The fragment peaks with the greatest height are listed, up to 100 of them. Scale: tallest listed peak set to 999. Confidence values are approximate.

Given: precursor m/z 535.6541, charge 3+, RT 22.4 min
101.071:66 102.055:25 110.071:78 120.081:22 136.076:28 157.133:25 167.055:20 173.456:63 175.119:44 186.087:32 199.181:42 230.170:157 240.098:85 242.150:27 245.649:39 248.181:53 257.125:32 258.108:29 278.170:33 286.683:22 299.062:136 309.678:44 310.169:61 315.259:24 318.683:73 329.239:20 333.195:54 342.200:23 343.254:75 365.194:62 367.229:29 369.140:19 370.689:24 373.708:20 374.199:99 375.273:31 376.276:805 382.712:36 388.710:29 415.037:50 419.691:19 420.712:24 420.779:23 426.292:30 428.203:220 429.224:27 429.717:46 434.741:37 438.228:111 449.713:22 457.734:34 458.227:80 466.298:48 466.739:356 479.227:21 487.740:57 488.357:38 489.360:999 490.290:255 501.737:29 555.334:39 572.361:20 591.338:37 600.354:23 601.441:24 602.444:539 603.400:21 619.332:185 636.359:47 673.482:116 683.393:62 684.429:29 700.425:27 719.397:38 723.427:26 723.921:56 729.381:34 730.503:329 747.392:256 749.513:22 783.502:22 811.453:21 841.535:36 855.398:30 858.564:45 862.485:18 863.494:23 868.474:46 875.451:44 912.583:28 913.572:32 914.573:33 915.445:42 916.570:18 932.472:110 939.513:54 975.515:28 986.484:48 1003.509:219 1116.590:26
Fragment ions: 376.276 -> y1+, 489.360 -> y2+, 602.444 -> y3+, 673.482 -> y4+, 730.503 -> y5+, 858.564 -> y6+, 343.254 -> b1+, 490.290 -> b2+, 619.332 -> b3+, 747.392 -> b4+, 875.451 -> b5+, 932.472 -> b6+, 1003.509 -> b7+, 1116.590 -> b8+, 841.535 -> y6-NH3+, 426.292 -> b2-CH4SO+, 555.334 -> b3-CH4SO+, 683.393 -> b4-CH4SO+, 729.381 -> b4-H2O+, 811.453 -> b5-CH4SO+, 868.474 -> b6-CH4SO+, 915.445 -> b6-NH3+, 939.513 -> b7-CH4SO+, 986.484 -> b7-NH3+, 315.259 -> a1+, 591.338 -> a3+, 719.397 -> a4+, 975.515 -> a7+, 186.087 -> internal QG, 240.098 -> internal EQ-H2O, 242.150 -> internal GAL, 257.125 -> internal QQ, 258.108 -> internal EQ, 101.071 -> Q immonium, 102.055 -> E immonium, 230.170 -> intact tag
Best match: (+229.16)-LM(+15.99)EQQGALLK(+229.16) (near certain, 99%)
Formula: C65[13C]8H127N15[15N]2O20S
Precursor mass error: +2.0 ppm
Intensity explained: 63%
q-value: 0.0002
Organism: Homo sapiens
Measured neutral mass: 1603.940 Da

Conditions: Sample species: Homo sapiens. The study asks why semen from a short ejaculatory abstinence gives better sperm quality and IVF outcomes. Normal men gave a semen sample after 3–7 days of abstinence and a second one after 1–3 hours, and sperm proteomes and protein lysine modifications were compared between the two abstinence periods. Sample conditions: material: sperm from semen; clinical group: normal. Protease: trypsin. Instrument used: Orbitrap Fusion. Fragmentation used: HCD.